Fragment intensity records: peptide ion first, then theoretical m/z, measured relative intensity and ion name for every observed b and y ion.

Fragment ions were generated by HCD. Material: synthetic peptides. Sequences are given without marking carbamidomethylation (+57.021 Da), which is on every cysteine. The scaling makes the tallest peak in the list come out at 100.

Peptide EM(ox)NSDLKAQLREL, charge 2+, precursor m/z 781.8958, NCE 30
277.085=21.4 <b2+>
391.128=7.1 <b3+>
417.246=25.0 <y3+>
485.806=10.7 <y8++>
530.330=25.0 <y4+>
543.319=7.1 <y9++>
586.835=10.7 <y10++>
593.187=10.7 <b5+>
643.857=35.7 <y11++>
651.827=10.7 <b11++>
658.388=35.7 <y5+>
706.271=7.1 <b6+>
716.348=17.9 <b12++>
717.375=32.2 <y12++>
729.425=100.0 <y6+>
857.520=64.3 <y7+>
905.403=7.1 <b8+>
970.604=46.4 <y8+>
1085.631=21.4 <y9+>
1172.663=21.4 <y10+>
1286.706=28.6 <y11+>

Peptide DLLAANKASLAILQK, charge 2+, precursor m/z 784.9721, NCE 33
147.113=48.0 <y1+>
229.118=100.0 <b2+>
275.171=39.0 <y2+>
342.202=79.0 <b3+>
388.255=36.0 <y3+>
413.239=48.0 <b4+>
484.277=15.0 <b5+>
501.340=23.0 <y4+>
534.806=9.0 <b11++>
572.377=18.0 <y5+>
614.375=20.0 <y12++>
670.917=18.0 <y13++>
685.461=11.0 <y6+>
772.493=23.0 <y7+>
797.452=13.0 <b8+>
843.530=38.0 <y8+>
884.484=16.0 <b9+>
971.625=24.0 <y9+>
1068.605=35.0 <b11+>
1085.668=23.0 <y10+>
1156.705=29.0 <y11+>
1181.689=18.0 <b12+>
1227.742=30.0 <y12+>

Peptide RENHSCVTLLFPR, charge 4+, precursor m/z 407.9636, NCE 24
136.589=1.9 <y2++>
175.119=22.2 <y1+>
210.124=7.4 <y3++>
266.666=5.6 <y4++>
272.172=87.1 <y2+>
312.646=3.7 <b5++>
328.815=18.5 <b8+++>
392.661=37.0 <b6++>
419.240=100.0 <y3+>
442.196=38.9 <b7++>
492.719=81.5 <b8++>
532.324=59.3 <y4+>
537.253=5.6 <b4+>
549.261=42.6 <b9++>
605.803=7.4 <b10++>
624.285=5.6 <b5+>
645.408=13.0 <y5+>
784.315=3.7 <b6+>
883.384=1.9 <b7+>
984.432=3.7 <b8+>
1097.516=1.9 <b9+>

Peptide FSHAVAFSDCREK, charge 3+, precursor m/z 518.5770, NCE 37
147.113=14.0 <y1+>
296.647=42.0 <y4++>
307.158=2.0 <b6++>
354.161=27.0 <y5++>
372.167=31.0 <b3+>
397.677=19.0 <y6++>
432.257=8.0 <y3+>
443.204=34.0 <b4+>
471.211=21.0 <y7++>
506.729=21.0 <y8++>
542.272=24.0 <b5+>
556.264=11.0 <y9++>
591.782=14.0 <y10++>
592.287=100.0 <y4+>
613.309=30.0 <b6+>
660.312=4.0 <y11++>
703.828=3.0 <y12++>
707.314=40.0 <y5+>
760.378=3.0 <b7+>
794.346=73.0 <y6+>
941.415=29.0 <y7+>
1012.452=30.0 <y8+>
1111.520=11.0 <y9+>
1182.557=11.0 <y10+>

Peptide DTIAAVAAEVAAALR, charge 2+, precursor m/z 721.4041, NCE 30
175.119=15.0 <y1+>
217.082=21.0 <b2+>
288.203=12.0 <y2+>
330.166=47.0 <b3+>
359.240=22.0 <y3+>
401.203=62.0 <b4+>
430.277=41.0 <y4+>
472.240=71.0 <b5+>
485.788=1.0 <y10++>
501.314=30.0 <y5+>
571.309=27.0 <b6+>
600.383=24.0 <y6+>
642.346=13.0 <b7+>
713.383=6.0 <b8+>
729.425=32.0 <y7+>
800.462=59.0 <y8+>
842.425=5.0 <b9+>
871.500=100.0 <y9+>
941.494=3.0 <b10+>
970.568=52.0 <y10+>
1012.531=2.0 <b11+>
1041.605=39.0 <y11+>
1112.642=30.0 <y12+>
1225.726=1.0 <y13+>

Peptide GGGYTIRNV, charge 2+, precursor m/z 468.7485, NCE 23
115.050=5.0 <b2+>
118.086=4.0 <y1+>
172.072=6.0 <b3+>
232.129=5.0 <y2+>
301.685=2.0 <y5++>
335.135=9.0 <b4+>
383.216=8.0 <y6++>
388.230=22.0 <y3+>
410.209=2.0 <b8++>
411.727=4.0 <y7++>
436.183=7.0 <b5+>
440.238=2.0 <y8++>
501.314=34.0 <y4+>
549.267=1.0 <b6+>
602.362=100.0 <y5+>
705.368=10.0 <b7+>
765.425=9.0 <y6+>
819.411=6.0 <b8+>
822.447=9.0 <y7+>

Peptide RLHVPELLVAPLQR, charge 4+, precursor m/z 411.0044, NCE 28
175.119=7.0 <y1+>
257.161=54.0 <y4++>
292.679=5.0 <y5++>
303.178=14.0 <y2+>
366.711=25.0 <b6++>
407.251=4.0 <b3+>
409.252=16.0 <b11+++>
416.262=25.0 <y3+>
423.253=100.0 <b7++>
479.795=50.0 <b8++>
506.320=16.0 <b4+>
513.314=93.0 <y4+>
529.329=8.0 <b9++>
564.848=1.0 <b10++>
584.352=17.0 <y5+>
683.420=3.0 <y6+>
732.415=12.0 <b6+>
845.499=29.0 <b7+>
958.583=19.0 <b8+>

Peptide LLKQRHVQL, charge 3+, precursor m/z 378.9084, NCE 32
132.102=100.0 <y1+>
227.175=36.6 <b2+>
260.160=21.9 <y2+>
359.229=29.3 <y3+>
388.748=92.7 <b6++>
438.282=63.4 <b7++>
454.775=100.0 <y7++>
483.329=12.2 <b4+>
502.312=17.1 <b8++>
511.317=43.9 <y8++>
639.430=36.6 <b5+>
652.389=24.4 <y5+>
776.489=61.0 <b6+>
780.448=97.6 <y6+>
875.557=17.1 <b7+>

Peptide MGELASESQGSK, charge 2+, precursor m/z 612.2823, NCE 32
147.113=13.0 <y1+>
189.069=45.0 <b2+>
234.145=5.0 <y2+>
291.166=16.0 <y3+>
318.112=87.0 <b3+>
397.188=1.0 <y8++>
419.225=6.0 <y4+>
431.196=12.0 <b4+>
502.233=3.0 <b5+>
506.257=25.0 <y5+>
635.299=15.0 <y6+>
722.332=78.0 <y7+>
793.369=100.0 <y8+>
906.453=37.0 <y9+>
1035.495=9.0 <y10+>
1092.517=29.0 <y11+>

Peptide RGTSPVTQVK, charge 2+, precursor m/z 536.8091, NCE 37
147.113=73.0 <y1+>
246.181=52.0 <y2+>
250.135=40.0 <b5++>
299.669=10.0 <b6++>
350.193=30.0 <b7++>
374.240=9.0 <y3+>
402.210=29.0 <b4+>
414.222=11.0 <b8++>
475.287=11.0 <y4+>
598.331=86.0 <b6+>
699.378=51.0 <b7+>
827.437=100.0 <b8+>
926.505=20.0 <b9+>

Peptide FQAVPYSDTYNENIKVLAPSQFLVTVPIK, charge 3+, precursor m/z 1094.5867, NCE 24
276.134=52.9 <b2+>
347.171=100.0 <b3+>
357.250=17.7 <y3+>
446.240=50.0 <b4+>
456.318=2.9 <y4+>
1228.730=17.7 <y11+>
1288.702=2.9 <y23++>
1299.767=8.8 <y12+>
1412.851=2.9 <y13+>
1418.760=58.8 <y25++>